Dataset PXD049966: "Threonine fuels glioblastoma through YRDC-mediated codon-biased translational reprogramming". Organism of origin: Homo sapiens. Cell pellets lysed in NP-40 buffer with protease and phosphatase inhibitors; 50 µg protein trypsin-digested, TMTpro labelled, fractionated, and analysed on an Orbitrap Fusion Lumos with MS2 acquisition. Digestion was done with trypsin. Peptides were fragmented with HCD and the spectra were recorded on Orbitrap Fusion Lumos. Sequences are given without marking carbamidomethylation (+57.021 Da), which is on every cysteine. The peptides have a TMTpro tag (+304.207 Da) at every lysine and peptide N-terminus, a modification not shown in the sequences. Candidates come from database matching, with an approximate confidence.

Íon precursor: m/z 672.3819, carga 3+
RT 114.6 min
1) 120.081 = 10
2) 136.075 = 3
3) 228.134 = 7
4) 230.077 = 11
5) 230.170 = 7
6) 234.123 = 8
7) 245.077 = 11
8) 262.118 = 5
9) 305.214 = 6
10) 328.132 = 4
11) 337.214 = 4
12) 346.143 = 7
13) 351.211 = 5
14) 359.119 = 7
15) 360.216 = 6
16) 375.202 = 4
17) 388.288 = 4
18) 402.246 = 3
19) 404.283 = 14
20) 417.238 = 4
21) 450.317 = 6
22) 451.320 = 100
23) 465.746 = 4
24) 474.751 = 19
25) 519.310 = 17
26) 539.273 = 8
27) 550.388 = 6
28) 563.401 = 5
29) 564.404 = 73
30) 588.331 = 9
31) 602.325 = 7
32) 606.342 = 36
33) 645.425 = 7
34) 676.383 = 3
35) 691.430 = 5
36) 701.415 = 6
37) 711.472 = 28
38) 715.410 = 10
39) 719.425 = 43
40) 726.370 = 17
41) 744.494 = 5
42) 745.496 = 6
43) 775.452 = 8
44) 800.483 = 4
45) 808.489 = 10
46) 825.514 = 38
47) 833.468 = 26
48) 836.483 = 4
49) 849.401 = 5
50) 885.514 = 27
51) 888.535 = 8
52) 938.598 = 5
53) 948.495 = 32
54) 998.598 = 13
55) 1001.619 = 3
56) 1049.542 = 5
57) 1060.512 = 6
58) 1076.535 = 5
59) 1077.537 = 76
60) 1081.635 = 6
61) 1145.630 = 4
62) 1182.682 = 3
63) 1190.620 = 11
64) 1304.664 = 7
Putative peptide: VDSLNDEINFLK
Reliability: 0.99
Alternative assignments: none in contention
PTMs: only the fixed ones; Formula: C78[13C]14H149N17[15N]4O28; Calculated monoisotopic mass: 2014.1232 Da; Mass error: +0.3 ppm; Bonds covered: 11 of 11; Measured neutral mass: 2014.124 Da; Residues the ladder does not order: none
Peak identities:
* 451.320 = y1
* 564.404 = y2
* 711.472 = y3
* 825.514 = y4
* 938.598 = y5
* 404.283 = b1
* 519.310 = b2
* 606.342 = b3
* 719.425 = b4
* 833.468 = b5
* 948.495 = b6
* 1077.537 = b7
* 1190.620 = b8
* 1304.664 = b9
* 808.489 = y4-17
* 588.331 = b3-18
* 701.415 = b4-18
* 1060.512 = b7-17
* 691.430 = a4
* 1049.542 = a7
* 228.134 = LN internal
* 230.077 = ND internal
* 234.123 = NF-28 internal
* 245.077 = DE internal
* 262.118 = NF internal
* 359.119 = NDE internal
* 375.202 = INF internal
* 120.081 = Imm-F
* 305.214 = tag ion